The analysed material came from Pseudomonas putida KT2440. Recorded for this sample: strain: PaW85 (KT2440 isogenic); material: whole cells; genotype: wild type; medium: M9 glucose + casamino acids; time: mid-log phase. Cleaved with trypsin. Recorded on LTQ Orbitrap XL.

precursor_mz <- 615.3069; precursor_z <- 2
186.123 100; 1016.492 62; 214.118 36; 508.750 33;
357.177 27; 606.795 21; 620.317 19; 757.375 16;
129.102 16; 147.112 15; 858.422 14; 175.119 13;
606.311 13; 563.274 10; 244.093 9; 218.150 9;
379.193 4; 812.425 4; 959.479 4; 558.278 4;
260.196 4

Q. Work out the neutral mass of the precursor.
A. The value is 1228.599 Da, the product of (m/z − 1.00728) and 2.

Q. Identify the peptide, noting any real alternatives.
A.
  NVGTTHMNSLR, 0.99

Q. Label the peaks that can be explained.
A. 175.119 [y1+] | 186.123 [a2+] | 214.118 [b2+] | 379.193 [y6++] | 508.750 [y9++] | 606.795 [prec-NH3++] | 620.317 [y5+] | 757.375 [y6+] | 858.422 [y7+] | 959.479 [y8+] | 1016.492 [y9+]

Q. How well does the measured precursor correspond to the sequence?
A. The calculated m/z equals 615.3064; accordingly, the error equals +0.8 ppm.

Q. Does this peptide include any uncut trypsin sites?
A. No missed cleavages.